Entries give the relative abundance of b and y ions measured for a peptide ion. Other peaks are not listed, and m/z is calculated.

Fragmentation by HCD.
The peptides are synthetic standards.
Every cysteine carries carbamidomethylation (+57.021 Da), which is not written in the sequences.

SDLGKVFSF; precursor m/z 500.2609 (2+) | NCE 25
912.483/50 y8+
834.436/210 b8+
797.456/720 y7+
747.404/260 b7+
684.372/1000 y6+
627.350/90 y5+
600.335/80 b6+
501.267/40 b5+
499.255/20 y4+
456.745/10 y8++
417.721/20 b8++
400.187/50 y3+
399.231/280 y7++
373.172/30 b4+
316.150/110 b3+
253.118/350 y2+
203.066/500 b2+
166.086/410 y1+

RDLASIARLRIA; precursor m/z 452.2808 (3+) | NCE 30
727.410/40 b7+
656.373/270 b6+
599.867/600 y11++
576.852/80 b10++
543.289/1000 b5+
542.353/770 y10++
498.801/60 b9++
485.811/150 y9++
472.324/330 y4+
456.257/340 b4+
450.293/100 y8++
442.259/350 b8++
359.240/110 y3+
350.235/50 y6++
272.135/220 b2+
203.139/110 y2+

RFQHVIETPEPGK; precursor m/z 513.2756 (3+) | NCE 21
1011.537/30 b8+
969.525/40 y9+
910.489/20 b7+
870.457/450 y8+
781.447/20 b6+
757.373/350 y7+
696.357/50 b12++
668.363/140 b5+
667.846/10 b11++
628.330/160 y6+
619.320/470 b10++
569.294/440 b4+
553.796/20 y10++
527.282/200 y5+
506.272/300 b8++
485.266/80 y9++
455.748/270 b7++
435.732/70 y8++
432.235/30 b3+
391.227/440 b6++
334.685/1000 b5++
314.669/10 y6++
301.187/420 y3+
285.151/290 b4++
264.145/20 y5++
204.134/20 y2+
147.113/30 y1+

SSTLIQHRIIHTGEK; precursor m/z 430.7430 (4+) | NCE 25
797.452/20 y7+
722.923/180 y12++
666.381/770 y11++
609.839/360 y10++
571.283/50 y5+
545.809/210 y9++
544.978/310 y14+++
515.967/1000 y13+++
482.284/510 y12+++
477.280/40 y8++
444.590/490 y11+++
434.225/80 y4+
406.895/50 y10+++
364.209/20 y9+++
333.177/30 y3+
286.145/10 y5++
175.071/210 b2+
147.113/40 y1+

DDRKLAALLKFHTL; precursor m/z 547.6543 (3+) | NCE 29
996.584/100 b9+
942.577/80 y8+
883.500/280 b8+
871.540/180 y7+
770.416/280 b7+
758.456/500 y6+
755.430/220 b13++
704.907/1000 b12++
699.378/300 b6+
645.372/660 y5+
636.377/100 b11++
628.341/240 b5+
562.843/180 b10++
517.277/300 y4+
515.257/360 b4+
507.311/60 y9++
498.795/440 b9++
471.792/140 y8++
442.253/820 b8++
436.274/160 y7++
385.711/380 b7++
379.732/200 y6++
370.208/200 y3+
350.193/320 b6++
323.190/80 y5++
314.674/100 b5++
233.150/820 y2+
231.061/40 b2+
132.102/900 y1+